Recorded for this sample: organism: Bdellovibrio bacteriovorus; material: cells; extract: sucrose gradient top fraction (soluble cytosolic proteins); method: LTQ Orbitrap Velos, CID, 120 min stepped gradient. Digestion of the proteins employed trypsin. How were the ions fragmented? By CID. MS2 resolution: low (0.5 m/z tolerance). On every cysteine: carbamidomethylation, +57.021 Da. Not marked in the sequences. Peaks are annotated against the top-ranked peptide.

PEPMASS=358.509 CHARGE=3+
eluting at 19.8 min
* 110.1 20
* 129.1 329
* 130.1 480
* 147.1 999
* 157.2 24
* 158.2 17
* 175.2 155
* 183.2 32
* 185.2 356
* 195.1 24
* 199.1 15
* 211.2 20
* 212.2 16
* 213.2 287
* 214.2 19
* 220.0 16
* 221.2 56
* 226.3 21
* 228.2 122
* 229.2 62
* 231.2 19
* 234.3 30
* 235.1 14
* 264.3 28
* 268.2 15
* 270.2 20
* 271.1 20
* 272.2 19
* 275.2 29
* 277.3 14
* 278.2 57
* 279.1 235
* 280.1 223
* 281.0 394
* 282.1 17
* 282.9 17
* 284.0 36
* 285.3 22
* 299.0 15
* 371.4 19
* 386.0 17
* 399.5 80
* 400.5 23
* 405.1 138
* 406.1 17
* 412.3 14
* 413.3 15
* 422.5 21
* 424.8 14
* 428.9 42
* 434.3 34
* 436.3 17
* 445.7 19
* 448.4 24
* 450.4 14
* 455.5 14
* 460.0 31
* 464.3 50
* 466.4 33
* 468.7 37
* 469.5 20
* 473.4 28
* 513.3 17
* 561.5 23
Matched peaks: 147.1 y1, 281.0 y5²⁺, 129.1 y1-H2O, 464.3 b8²⁺, 468.7 y8²⁺, 275.2 b2
Match: HHTHIDGEK
Reliability: 90%
Modified residues: none | Elemental formula: C45H68N16O15 | Calculated mass: 1072.5050 Da | Share of listed intensity explained: 36% | Bonds covered: 4 of 8 | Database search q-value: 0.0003 | Stretches of unproven order: T3-H4, I5-E8